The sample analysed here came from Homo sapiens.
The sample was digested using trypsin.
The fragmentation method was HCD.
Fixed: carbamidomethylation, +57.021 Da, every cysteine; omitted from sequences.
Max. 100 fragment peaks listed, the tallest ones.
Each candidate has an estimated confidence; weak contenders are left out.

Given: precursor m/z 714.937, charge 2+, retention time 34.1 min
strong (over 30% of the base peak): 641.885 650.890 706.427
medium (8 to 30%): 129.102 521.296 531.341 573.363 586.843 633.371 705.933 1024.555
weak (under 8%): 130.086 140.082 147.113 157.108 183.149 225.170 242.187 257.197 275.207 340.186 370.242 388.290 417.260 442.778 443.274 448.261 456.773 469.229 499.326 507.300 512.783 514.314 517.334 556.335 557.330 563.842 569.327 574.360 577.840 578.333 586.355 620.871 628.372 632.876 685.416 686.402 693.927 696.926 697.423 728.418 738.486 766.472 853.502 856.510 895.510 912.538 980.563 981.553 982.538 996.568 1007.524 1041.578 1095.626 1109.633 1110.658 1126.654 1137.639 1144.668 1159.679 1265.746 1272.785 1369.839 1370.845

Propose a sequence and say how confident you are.
RLFRPIEELKK
ID confidence: 99%

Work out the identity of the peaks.
- b10^2, 641.885
- p-NH3^2, 706.427
- p-H2O^2, 705.933
- b8^2, 521.296
- y1-H2O, 129.102
- b8-NH3, 1024.555
- b10-NH3^2, 633.371
- b4, 573.363
- y7, 856.510
- b9-NH3, 1137.639
- b9^2, 577.840
- b7^2, 456.773
- b7-NH3, 895.510
- y2, 275.207
- y4, 517.334
- b8-NH3^2, 512.783
- b7, 912.538
- y3, 388.290
- b6-NH3, 766.472
- y1-NH3, 130.086
- b4-NH3, 556.335
- internal LFRP, 514.314
- y1, 147.113
- internal LK, 242.187
- internal PIE, 340.186
- y2-H2O, 257.197
- internal PIEE, 469.229
- b7-NH3^2, 448.261
- b8, 1041.578
- b10-H2O^2, 632.876
- b3, 417.260
- y5-H2O, 628.372
- y9, 1159.679
- b10-NH3, 1265.746
- b9-NH3^2, 569.327
- y4-H2O, 499.326

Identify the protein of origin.
Nucleotide exchange factor SIL1 (SIL1, Q9H173), residues 159 to 169.

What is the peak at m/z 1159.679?
m/z 1159.679 is assigned as y9, that is, the last 9 residues (FRPIEELKK), charge 1+.